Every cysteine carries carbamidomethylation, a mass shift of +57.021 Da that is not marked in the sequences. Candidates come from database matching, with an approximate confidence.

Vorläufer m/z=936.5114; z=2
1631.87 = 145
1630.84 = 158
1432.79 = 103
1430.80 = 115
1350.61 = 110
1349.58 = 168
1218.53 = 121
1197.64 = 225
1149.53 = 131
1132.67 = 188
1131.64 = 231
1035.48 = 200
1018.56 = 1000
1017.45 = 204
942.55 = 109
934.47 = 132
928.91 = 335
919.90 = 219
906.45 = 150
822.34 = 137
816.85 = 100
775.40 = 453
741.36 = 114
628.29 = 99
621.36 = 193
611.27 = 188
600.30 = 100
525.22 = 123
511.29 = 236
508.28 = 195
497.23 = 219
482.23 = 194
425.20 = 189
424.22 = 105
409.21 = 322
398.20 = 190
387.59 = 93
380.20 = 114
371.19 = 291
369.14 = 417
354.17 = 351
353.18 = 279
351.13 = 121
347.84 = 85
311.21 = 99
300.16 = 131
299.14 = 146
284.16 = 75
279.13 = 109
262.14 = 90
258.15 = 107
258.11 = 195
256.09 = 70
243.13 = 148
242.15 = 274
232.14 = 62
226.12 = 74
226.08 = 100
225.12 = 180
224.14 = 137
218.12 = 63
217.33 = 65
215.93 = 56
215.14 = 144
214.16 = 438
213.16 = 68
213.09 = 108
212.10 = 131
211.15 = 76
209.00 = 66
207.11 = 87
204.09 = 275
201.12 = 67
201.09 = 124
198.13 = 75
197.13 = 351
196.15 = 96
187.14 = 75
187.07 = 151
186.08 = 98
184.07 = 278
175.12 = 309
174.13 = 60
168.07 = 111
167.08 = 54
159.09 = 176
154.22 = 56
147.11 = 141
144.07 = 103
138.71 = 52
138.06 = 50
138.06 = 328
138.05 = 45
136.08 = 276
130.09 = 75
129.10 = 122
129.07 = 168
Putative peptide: QIEAGELLPNSVIVFDK
Match probability: 99%
Modifications: none | Elemental formula: C85H138N20O27 | Explained intensity: 41% | Bond coverage: 11 of 16 | Residues whose order the peaks leave open: Q1-I2, G5-E6, P9-V12
Matched peaks: {"1018.56": "y9", "214.16": "a2", "354.17": "b3-NH3", "409.21": "y3", "371.19": "b3", "353.18": "b3-H2O", "242.15": "b2", "511.29": "int. PNSVI", "1131.64": "y10", "508.28": "y4", "258.11": "int. EAG", "482.23": "b5-NH3", "621.36": "y5", "398.20": "int. PNSV", "425.20": "b4-NH3", "611.27": "b6-NH3", "225.12": "b2-NH3", "1630.84": "y15", "299.14": "int. PNS", "147.11": "y1", "224.14": "b2-H2O", "300.16": "int. GEL", "129.10": "y1-H2O", "1430.80": "y13", "741.36": "b7", "424.22": "b4-H2O", "600.30": "a6", "628.29": "b6", "262.14": "y2", "130.09": "y1-NH3"}

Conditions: Proteolysis: trypsin. Fragment ions were generated by HCD.